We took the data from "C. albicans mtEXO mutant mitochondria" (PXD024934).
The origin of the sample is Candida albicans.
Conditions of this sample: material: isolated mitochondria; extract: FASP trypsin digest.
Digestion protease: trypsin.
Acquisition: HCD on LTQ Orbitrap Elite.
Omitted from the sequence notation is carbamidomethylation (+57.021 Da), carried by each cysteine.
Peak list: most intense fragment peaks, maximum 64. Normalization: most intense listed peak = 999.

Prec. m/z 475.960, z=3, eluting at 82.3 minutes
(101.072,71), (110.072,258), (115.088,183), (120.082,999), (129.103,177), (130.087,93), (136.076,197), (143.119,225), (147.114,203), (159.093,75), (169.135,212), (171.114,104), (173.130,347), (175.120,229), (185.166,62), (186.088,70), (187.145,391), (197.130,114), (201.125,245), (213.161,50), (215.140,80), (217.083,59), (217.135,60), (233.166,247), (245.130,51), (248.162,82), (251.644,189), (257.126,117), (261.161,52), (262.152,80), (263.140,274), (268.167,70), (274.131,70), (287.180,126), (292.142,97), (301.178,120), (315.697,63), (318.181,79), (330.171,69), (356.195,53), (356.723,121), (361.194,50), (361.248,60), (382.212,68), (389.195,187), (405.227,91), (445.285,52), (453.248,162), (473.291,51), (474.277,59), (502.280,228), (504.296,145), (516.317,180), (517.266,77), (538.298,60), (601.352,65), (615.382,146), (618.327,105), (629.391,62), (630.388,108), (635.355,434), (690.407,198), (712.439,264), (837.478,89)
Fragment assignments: 712.439 y7; 110.072 H immonium; 147.114 y1; 516.317 y5; 129.103 y1-18; 453.248 internal PVANA; 615.382 y6; 504.296 b5; 356.723 y7^2; 301.178 b6^2; 257.126 internal ANA; 292.142 b3; 130.087 y1-17; 405.227 b4; 274.131 b3-18; 268.167 internal PVA; 382.212 internal PVAN; 601.352 b6; 356.195 internal VANA
Assignment: GPHIVPLPVANAIK [near certain]
Chemical formula: C67H112N18O16; Share of listed intensity explained: 27%; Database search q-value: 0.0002; Observed mass: 1424.858 Da; Stretches of unproven order: G1-H3, A10-I13